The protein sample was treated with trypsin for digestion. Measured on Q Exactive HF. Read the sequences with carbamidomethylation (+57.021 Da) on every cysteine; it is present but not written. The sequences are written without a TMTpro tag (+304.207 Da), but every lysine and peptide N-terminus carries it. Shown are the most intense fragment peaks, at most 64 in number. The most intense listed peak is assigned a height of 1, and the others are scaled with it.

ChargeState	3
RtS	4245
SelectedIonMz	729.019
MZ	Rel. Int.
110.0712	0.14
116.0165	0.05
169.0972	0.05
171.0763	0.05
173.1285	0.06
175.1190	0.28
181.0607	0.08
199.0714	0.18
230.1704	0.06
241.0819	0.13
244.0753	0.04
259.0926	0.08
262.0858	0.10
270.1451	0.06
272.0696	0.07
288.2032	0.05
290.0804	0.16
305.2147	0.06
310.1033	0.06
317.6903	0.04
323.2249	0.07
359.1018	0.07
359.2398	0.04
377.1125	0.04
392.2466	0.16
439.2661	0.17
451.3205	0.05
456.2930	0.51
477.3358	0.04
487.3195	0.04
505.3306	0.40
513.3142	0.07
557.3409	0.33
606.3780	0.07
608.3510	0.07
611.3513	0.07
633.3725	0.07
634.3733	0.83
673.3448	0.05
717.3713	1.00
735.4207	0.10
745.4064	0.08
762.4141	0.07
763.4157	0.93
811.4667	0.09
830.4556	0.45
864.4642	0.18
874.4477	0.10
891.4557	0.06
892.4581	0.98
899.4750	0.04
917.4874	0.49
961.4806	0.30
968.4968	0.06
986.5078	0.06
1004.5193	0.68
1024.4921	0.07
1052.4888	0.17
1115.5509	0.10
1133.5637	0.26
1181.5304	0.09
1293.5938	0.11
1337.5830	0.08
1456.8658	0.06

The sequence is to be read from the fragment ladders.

Neutral mass 2184.035 Da (precursor m/z 729.019, 3+).

y-ion ladder, read starting at the C-terminus, from H2O plus a proton (19.018):
y1 175.1190: +156.1012 = R
y2 288.2032: +113.0842 = L/I
y3 359.2398: +71.0366 = A
y4 456.2930: +97.0532 = P
y5 557.3409: +101.0479 = T
y6 717.3713: +160.0304 = C(+57.02)
y7 830.4556: +113.0843 = L/I
y8 917.4874: +87.0318 = S
y9 1004.5193: +87.0319 = S
y10 1133.5637: +129.0444 = E
y11 1293.5938: +160.0301 = C(+57.02)
Going from the last y ion to the whole peptide (MH+): 891.45 = an open gap

b series | from N-terminus | start H+ (1.007):
b1 392.2466: +391.2393 = S with the terminal +304.21
b2 505.3306: +113.0840 = L/I
b3 634.3733: +129.0427 = E
b4 763.4157: +129.0424 = E
b5 892.4581: +129.0424 = E
b6 1052.4888: +160.0307 = C(+57.02)
b7 1181.5304: +129.0416 = E

The peptide in the match is SLEEECESSLCTPALR, at 2184.036 Da by calculation. These steps cannot tell L from I.

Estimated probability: 99%
Fragment ions: 717.3713 [y6], 892.4581 [b5], 763.4157 [b4], 634.3733 [b3], 1004.5193 [y9], 456.2930 [y4], 917.4874 [y8], 830.4556 [y7], 505.3306 [b2], 557.3409 [y5], 175.1190 [y1], 1133.5637 [y10], 864.4642 [a5], 1052.4888 [b6], 439.2661 [y4-NH3], 290.0804 [int. EC], 392.2466 [b1], 241.0819 [int. EE-H2O], 1293.5938 [y11], 262.0858 [int. CT], 735.4207 [a4], 1115.5509 [y10-H2O], 874.4477 [b5-H2O], 1181.5304 [b7], 745.4064 [b4-H2O], 1337.5830 [b9-H2O], 259.0926 [int. EE], 1024.4921 [a6], 272.0696 [int. EC-H2O], 606.3780 [a3], 359.1018 [int. CES-H2O], 305.2147 [intact tag], 270.1451 [int. TPA], 986.5078 [y9-H2O], 169.0972 [int. PA], 288.2032 [y2], 477.3358 [a2], 244.0753 [int. CT-H2O], 377.1125 [int. CES], 359.2398 [y3], 487.3195 [b2-H2O], 899.4750 [y8-H2O]